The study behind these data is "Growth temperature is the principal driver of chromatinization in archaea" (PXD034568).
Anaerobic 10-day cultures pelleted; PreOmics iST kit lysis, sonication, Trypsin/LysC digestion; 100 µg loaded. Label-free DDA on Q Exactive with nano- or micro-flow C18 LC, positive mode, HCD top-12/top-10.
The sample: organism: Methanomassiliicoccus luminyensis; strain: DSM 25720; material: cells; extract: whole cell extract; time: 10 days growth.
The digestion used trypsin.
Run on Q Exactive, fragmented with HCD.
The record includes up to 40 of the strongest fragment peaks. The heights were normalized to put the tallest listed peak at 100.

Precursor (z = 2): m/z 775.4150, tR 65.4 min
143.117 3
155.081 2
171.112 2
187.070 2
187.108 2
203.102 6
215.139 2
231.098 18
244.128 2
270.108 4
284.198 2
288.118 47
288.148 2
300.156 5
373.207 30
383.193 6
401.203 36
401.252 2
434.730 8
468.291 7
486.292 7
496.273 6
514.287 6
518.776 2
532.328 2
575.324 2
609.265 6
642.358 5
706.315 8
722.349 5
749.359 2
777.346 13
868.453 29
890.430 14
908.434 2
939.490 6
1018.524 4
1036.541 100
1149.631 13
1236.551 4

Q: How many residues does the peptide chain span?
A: Length: 15 residues.

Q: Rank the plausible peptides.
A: TEGIIPAPESSHAIK (confidence 0.99)

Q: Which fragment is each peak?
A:
1036.541	y10
288.118	b3
401.203	b4
373.207	a4
868.453	y8
231.098	b2
1149.631	y11
434.730	y8++
486.292	a5
468.291	y4
203.102	a2
383.193	b4-H2O
514.287	b5
939.490	y9
496.273	b5-H2O
609.265	int PESSHA
300.156	int EGI
642.358	y6
270.108	b3-H2O
1018.524	y10-H2O
143.117	int GI-CO
518.776	y10++
171.112	int GI
284.198	int GII
187.070	int EG

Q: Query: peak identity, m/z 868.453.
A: At m/z 868.453 the ion is y8, which denotes the last 8 residues (PESSHAIK), charge 1+.

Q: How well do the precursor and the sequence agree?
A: Expected m/z 775.4147; deviation +0.4 ppm.

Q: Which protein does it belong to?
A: Tryptophan synthase beta chain (trpB, R9T513, Methanomassiliicoccus intestinalis), residues 380 to 394.

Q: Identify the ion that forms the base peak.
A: The ion observed at m/z 1036.541 is y10. It represents the last 10 residues (PAPESSHAIK), charge 1+.